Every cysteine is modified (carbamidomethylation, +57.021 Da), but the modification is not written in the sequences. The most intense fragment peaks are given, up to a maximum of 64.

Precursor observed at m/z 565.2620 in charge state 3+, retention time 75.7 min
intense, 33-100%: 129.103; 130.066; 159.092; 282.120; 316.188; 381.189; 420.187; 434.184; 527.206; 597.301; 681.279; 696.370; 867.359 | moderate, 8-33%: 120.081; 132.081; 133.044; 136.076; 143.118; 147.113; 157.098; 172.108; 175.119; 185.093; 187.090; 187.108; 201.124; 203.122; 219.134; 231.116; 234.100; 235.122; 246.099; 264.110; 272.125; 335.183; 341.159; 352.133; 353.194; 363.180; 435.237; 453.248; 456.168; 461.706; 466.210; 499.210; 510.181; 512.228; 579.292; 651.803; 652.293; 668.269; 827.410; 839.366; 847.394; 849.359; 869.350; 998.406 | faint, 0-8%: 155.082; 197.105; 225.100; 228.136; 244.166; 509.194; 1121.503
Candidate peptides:
1. CGTHAPGWMVGSHPSL (0.99)
Molecular formula: C73H108N22O21S2
Monoisotopic mass: 1692.7501 Da
Mass error: +8.3 ppm
Explained intensity: 70%
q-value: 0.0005
Measured neutral mass: 1692.764 Da
Cleavage: one end was not made by the enzyme
Annotated peaks: [(129.10, "internal-VG-CO"), (133.04, "a1"), (155.08, "internal-PG"), (157.10, "internal-VG"), (159.09, "Imm-W"), (185.09, "internal-PS"), (197.11, "internal-SH-CO"), (201.12, "y2-H2O"), (203.12, "internal-MV-CO"), (219.13, "y2"), (225.10, "internal-SH"), (231.12, "internal-MV"), (235.12, "internal-HP"), (264.11, "internal-GSH-H2O"), (282.12, "internal-GSH"), (316.19, "y3"), (341.16, "internal-PGW"), (363.18, "internal-HAPG"), (381.19, "internal-VGSH"), (434.18, "b8++"), (435.24, "y4-H2O"), (453.25, "y4"), (456.17, "b4"), (499.21, "a5"), (509.19, "b5-H2O"), (527.21, "b5"), (579.29, "y6-H2O"), (597.30, "y6"), (681.28, "b7"), (696.37, "y7"), (827.41, "y8"), (839.37, "a8"), (867.36, "b8"), (998.41, "b9")]

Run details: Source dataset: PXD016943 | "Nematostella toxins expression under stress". Sample origin: Nematostella vectensis. The sample was digested using trypsin. The instrument in this experiment was Q Exactive; ions were fragmented by HCD.